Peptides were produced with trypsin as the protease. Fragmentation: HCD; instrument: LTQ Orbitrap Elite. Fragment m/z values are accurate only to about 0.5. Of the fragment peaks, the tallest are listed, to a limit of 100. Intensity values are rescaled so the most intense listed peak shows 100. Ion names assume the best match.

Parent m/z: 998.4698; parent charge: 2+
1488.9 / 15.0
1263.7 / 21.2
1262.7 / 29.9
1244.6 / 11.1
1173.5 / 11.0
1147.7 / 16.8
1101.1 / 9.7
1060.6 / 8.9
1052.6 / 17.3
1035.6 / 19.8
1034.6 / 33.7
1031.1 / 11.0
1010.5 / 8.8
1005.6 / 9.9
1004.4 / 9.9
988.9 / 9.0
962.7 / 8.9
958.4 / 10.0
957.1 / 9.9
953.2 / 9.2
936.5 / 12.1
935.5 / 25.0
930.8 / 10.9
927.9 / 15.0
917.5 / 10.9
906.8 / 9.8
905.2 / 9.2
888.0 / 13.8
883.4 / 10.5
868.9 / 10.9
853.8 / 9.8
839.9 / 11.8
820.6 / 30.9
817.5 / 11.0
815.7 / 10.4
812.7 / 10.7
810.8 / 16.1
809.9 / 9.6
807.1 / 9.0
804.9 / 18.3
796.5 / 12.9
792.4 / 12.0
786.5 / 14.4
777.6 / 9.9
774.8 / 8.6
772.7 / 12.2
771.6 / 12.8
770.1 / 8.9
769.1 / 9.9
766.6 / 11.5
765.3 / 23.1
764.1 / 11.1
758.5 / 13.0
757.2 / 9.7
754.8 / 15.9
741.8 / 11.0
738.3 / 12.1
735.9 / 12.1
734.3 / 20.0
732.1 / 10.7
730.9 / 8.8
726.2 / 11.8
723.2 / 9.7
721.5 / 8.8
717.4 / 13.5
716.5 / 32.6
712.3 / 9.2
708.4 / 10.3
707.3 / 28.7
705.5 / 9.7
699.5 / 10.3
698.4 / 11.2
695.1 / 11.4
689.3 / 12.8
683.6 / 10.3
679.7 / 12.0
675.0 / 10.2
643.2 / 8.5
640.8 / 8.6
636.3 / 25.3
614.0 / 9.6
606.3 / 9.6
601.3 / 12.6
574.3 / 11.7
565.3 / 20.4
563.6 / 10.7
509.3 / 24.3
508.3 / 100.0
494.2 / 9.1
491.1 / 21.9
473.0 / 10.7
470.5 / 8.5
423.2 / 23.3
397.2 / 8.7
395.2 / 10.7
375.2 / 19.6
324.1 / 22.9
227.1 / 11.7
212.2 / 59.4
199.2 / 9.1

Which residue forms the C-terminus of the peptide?
The residue is aspartate (D).

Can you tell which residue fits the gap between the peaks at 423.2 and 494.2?
Gap 71.0: alanine (A), residue mass 71.0.

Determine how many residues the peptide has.
It contains 19 residues.

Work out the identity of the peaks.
{"324.1": "b3", "395.2": "a4", "423.2": "b4", "494.2": "b5", "508.3": "y4", "509.3": "y4 M+1", "565.3": "b6", "636.3": "b7", "689.3": "b8-H2O", "707.3": "b8", "708.4": "b8 M+1", "734.3": "y6", "820.6": "b9", "917.5": "b10-H2O", "935.5": "b10", "936.5": "b10 M+1", "1034.6": "b11", "1035.6": "b11 M+1", "1147.7": "b12", "1244.6": "b13-H2O", "1262.7": "b13", "1263.7": "b13 M+1"}

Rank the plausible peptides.
EGHVAAAALDVLDPEPNYD
Confidence in the match: very high

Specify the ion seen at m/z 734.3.
Peak m/z 734.3 -> y6: the last 6 residues (PEPNYD), charge 1+.

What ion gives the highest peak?
The peak at m/z 508.3 is y4: the last 4 residues (PNYD), charge 1+.